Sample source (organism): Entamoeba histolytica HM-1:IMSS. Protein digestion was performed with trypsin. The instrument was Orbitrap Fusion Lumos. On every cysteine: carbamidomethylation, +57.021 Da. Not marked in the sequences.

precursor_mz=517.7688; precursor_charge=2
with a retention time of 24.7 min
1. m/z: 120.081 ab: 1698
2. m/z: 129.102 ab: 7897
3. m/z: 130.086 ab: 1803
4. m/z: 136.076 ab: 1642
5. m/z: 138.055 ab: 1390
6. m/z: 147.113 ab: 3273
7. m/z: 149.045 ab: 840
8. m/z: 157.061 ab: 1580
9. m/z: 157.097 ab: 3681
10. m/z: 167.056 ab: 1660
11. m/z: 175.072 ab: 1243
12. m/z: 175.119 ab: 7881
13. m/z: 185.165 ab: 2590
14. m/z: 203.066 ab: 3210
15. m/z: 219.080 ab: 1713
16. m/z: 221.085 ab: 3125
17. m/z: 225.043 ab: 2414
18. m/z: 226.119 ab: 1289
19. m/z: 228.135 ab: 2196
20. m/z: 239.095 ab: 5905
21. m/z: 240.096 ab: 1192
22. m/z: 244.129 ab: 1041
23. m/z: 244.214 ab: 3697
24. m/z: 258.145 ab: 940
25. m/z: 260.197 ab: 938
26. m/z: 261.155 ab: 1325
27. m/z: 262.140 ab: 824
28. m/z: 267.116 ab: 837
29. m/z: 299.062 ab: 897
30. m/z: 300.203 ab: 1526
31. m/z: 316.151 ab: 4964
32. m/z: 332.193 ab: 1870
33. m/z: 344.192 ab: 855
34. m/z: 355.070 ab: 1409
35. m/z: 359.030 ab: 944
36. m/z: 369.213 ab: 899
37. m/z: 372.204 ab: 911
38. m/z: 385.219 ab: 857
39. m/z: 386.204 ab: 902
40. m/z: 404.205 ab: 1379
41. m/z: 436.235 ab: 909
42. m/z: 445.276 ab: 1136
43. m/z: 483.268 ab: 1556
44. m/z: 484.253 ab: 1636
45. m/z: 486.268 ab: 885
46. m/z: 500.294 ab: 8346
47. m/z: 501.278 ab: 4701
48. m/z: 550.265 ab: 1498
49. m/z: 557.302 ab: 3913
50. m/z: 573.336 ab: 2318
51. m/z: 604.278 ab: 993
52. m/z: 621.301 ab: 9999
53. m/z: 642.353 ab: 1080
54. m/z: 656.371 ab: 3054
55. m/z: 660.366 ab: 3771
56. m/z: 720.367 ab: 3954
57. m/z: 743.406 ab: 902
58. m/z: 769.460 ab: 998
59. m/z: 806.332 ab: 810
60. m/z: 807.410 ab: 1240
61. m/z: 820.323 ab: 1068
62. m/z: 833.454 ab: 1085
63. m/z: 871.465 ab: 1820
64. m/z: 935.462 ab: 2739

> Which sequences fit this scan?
{"VGAM(ox)SGALANK": "confident"}

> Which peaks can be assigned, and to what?
- 129.102: a2
- 130.086: y1-NH3
- 147.113: y1
- 157.097: b2
- 228.135: b3
- 244.129: y2-NH3
- 261.155: y2
- 332.193: y3
- 372.204: y8-CH4SO++
- 404.205: y8++
- 445.276: y4
- 573.336: y6
- 642.353: y7-H2O
- 660.366: y7
- 743.406: y8-CH4SO
- 807.410: y8
- 871.465: y10-CH4SO
- 935.462: y10

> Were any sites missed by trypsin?
None.

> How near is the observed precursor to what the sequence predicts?
m/z calculated: 517.7686. Resulting error: +0.4 ppm.

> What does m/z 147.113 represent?
What appears at m/z 147.113 is y1, namely the last residue (K), charge 1+.

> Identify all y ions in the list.
y1, y2, y3, y4, y6, y7, y8 and y10.